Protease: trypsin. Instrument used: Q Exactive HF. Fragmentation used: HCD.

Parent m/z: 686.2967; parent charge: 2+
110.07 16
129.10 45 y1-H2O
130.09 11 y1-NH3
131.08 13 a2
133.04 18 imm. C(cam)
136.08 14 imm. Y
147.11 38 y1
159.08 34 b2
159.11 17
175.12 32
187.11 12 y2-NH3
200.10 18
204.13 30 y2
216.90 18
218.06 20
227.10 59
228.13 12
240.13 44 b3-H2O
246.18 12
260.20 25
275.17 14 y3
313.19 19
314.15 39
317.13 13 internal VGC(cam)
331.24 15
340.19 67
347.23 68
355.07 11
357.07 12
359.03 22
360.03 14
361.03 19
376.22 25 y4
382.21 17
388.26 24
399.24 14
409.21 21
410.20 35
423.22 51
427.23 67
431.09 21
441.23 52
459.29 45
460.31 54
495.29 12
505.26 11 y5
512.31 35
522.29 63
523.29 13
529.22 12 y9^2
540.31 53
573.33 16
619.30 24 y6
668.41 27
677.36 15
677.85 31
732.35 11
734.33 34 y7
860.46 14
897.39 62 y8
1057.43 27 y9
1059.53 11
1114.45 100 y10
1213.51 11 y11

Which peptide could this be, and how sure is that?
ASVGC(cam)YDNETAGK
Estimated confidence: 99%

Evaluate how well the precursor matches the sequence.
The calculated value is m/z 686.2959, and the resulting error is +1.2 ppm.

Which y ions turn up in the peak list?
y1, y2, y3, y4, y5, y6, y7, y8, y9, y10 and y11.

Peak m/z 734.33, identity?
Assignment for m/z 734.33: y7, i.e. the last 7 residues (DNETAGK), charge 1+.

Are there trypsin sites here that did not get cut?
Count: 0.